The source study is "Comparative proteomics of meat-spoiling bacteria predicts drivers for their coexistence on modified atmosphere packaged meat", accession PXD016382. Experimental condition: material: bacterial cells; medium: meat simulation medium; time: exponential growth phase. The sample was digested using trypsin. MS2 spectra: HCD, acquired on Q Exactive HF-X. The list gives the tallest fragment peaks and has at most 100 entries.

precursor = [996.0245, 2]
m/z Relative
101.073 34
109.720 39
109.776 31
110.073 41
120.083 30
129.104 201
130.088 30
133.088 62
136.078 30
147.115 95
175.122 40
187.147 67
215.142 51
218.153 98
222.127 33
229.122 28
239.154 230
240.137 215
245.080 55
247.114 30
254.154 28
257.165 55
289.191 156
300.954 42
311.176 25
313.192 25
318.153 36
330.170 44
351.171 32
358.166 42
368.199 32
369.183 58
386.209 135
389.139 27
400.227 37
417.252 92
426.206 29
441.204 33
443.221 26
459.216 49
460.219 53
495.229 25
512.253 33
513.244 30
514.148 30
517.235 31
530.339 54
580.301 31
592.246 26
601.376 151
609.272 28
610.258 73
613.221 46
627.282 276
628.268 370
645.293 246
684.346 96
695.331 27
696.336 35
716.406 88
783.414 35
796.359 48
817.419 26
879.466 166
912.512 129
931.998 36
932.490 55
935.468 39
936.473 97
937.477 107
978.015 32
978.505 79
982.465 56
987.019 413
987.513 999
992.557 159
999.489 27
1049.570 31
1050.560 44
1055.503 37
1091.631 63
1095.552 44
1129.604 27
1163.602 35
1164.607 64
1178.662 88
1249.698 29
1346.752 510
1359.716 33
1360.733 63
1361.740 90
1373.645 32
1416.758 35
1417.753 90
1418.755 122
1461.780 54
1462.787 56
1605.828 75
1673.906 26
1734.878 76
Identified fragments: 147.115 -> y_1 +K; 218.153 -> y_2 +A; 289.191 -> y_3 +A; 417.252 -> y_4 +Q; 530.339 -> y_5 +L; 601.376 -> y_6 +A; 716.406 -> y_7 +D; 879.466 -> y_8 +Y; 992.557 -> y_9 +I; 1091.631 -> y_10 +V; 1178.662 -> y_11 +S; 1249.698 -> y_12 +A; 1346.752 -> y_13 +P; 1461.780 -> y_14 +D; 1605.828 -> y_16 +GS; 1734.878 -> y_17 +E; 931.998 -> y_18^2 +K; 257.165 -> b_2 +QK; 386.209 -> b_3 +E; 645.293 -> b_6 +GSD; 999.489 -> b_10; 129.104 -> y_1-H2O; 130.088 -> y_1-NH3; 400.227 -> y_4-NH3; 239.154 -> b_2-H2O; 240.137 -> b_2-NH3; 368.199 -> b_3-H2O; 369.183 -> b_3-NH3; 426.206 -> b_4-NH3; 512.253 -> b_5-H2O; 627.282 -> b_6-H2O; 628.268 -> b_6-NH3; 796.359 -> b_8-NH3; 982.465 -> b_10-NH3; 1095.552 -> b_11-NH3; 1373.645 -> b_13-NH3; 101.073 -> a_1; 987.019 -> parent-H2O^2; 987.513 -> parent-NH3^2; 313.192 -> internal ALQ; 389.139 -> internal EGSD; 136.078 -> imm. Y; 1462.787 -> y_14 M+1
Top candidate: QKEGSDPASVIYDALQAAK
Reliability: almost certain, 99%
Alternatives: nothing close
Mods: none | Error: +16.9 ppm | Explained intensity: 68% | Protein: Signal recognition particle receptor FtsY (ftsY, A0A1D2KXM9) | Measured neutral mass: 1990.034 Da | Order taken from the database: G4-S5